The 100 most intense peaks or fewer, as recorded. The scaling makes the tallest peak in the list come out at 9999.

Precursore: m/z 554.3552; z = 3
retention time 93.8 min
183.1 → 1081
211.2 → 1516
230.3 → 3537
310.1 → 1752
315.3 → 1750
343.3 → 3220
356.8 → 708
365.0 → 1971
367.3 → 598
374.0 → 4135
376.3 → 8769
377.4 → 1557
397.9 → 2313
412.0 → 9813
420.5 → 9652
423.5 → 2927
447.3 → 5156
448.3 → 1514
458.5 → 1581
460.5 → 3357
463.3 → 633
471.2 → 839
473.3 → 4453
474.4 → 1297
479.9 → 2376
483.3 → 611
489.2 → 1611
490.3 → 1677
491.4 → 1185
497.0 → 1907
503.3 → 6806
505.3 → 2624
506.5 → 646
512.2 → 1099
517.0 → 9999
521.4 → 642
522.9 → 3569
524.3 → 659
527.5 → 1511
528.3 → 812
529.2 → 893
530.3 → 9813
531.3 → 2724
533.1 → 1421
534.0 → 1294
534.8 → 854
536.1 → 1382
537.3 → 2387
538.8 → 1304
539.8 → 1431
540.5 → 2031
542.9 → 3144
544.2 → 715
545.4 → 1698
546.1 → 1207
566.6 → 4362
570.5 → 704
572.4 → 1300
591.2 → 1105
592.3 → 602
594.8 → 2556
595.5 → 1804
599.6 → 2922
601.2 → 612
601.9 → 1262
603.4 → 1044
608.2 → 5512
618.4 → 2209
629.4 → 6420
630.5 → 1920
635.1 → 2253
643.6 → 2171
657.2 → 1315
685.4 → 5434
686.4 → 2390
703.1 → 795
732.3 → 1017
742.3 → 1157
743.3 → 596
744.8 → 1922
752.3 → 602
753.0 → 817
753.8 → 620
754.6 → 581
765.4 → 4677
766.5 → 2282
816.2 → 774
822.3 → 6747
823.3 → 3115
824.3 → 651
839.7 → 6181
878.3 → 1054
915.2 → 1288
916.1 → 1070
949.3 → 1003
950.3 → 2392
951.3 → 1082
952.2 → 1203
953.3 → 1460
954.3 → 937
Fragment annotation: y(1) +K[+229.1629] (376.3), y(2) +P (473.3), y(3) +G (530.3), y(4) +V (629.4), y(6) +PL (839.7), y(6)++ (420.5), y(8)++ +IH (545.4), b(1) +[+229.1629]-I (343.3), b(3) +TQ (572.4), b(4) +I (685.4), b(5) +H (822.3), b(5)++ (412.0), b(6)++ +P (460.5), b(7)++ +L (517.0), b(8)++ +V (566.6), b(9)++ +G (594.8), b(10)++ +P (643.6), a(3) (544.2), a(1) or y(4)++ (315.3), y(1) M+1 (377.4), y(2) M+1 (474.4), y(3) M+1 (531.3), y(4) M+1 (630.5), b(4) M+1 (686.4), b(5) M+1 (823.3)
Peptide: [+229.1629]-ITQIHPLVGPK[+229.1629] - high, 99%
PTMs: a TMT 6/10/11-plex tag on the N-terminus and a TMT 6/10/11-plex tag on K11; Formula: C72[13C]8H135N17[15N]2O18; Share of listed intensity explained: 47%; Bond coverage: 9 of 10; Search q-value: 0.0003; Organism: Homo sapiens; Precursor neutral mass: 1660.044 Da; Order taken from the database: T2-Q3

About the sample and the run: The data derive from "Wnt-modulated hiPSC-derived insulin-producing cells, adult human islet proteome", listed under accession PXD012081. Material from Homo sapiens was analysed. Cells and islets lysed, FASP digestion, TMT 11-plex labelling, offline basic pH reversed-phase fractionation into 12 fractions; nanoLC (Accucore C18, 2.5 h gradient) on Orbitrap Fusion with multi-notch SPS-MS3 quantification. The sample: run type: fraction series; material: hiPSC-derived pancreatic endocrine cells and adult pancreatic islets (mixed in TMT pool); extract: basic pH reversed-phase peptide fraction. Digest: trypsin. Fragmentation: CID; instrument: Orbitrap Fusion. MS2 resolution: low (0.5 m/z tolerance).